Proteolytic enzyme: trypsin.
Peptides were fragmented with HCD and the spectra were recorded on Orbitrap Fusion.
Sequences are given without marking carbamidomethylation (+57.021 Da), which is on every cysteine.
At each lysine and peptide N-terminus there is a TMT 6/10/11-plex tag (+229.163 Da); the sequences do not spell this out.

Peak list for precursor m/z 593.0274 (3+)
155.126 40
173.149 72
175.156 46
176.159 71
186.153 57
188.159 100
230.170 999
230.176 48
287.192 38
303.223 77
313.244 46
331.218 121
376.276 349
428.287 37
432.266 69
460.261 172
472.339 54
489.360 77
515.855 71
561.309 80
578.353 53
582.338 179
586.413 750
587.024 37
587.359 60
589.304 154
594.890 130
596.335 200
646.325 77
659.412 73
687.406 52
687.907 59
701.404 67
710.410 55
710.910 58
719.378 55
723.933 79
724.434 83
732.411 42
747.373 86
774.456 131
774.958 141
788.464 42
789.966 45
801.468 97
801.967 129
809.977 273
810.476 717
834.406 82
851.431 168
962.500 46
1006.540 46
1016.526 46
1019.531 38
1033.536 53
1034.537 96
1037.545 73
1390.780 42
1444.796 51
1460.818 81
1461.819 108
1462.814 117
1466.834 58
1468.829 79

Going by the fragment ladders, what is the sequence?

With m/z 593.0274 and charge 3+, the precursor has a neutral mass of 1776.060 Da.

y-ion series, C-terminus onward, starting at 19.018 (water plus a proton):
y1 376.276: +357.258 = K(+229.16)
y2 489.360: +113.084 = L/I
y3 586.413: +97.053 = P
MH+ minus the last y ion: 1190.65 = a gap, left open

b series, N-terminal end first, starting from the mass of a proton (1.007):
b1 331.218: +330.211 = T with the terminal +229.16
b2 460.261: +129.043 = E
b3 589.304: +129.043 = E
b4 646.325: +57.021 = G
b5 747.373: +101.048 = T
b6 834.406: +87.033 = S

Across the two ladders, b 834.406 to the complement of y 586.413: 357.26 = K(+229.16)

For the matched peptide, TEEGTSKPLK, the calculated mass is 1776.060 Da. The mass differences alone cannot distinguish L from I.

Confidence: 99%
Interpreted peaks: whole tag (230.170), a1 (303.223), b1 (331.218), y1 (376.276), a2 (432.266), b2 (460.261), y4++ (472.339), y2 (489.360), y5++ (515.855), a3 (561.309), y3 (586.413), prec-H2O+++ (587.024), prec-H2O+++ 13C (587.359), b3 (589.304), y7++ (594.890), b7++ (596.335), b4 (646.325), y8++ (659.412), b9++ (701.404), a5 (719.378), y9++ (723.933), y9++ 13C (724.434), b5 (747.373), b6 (834.406)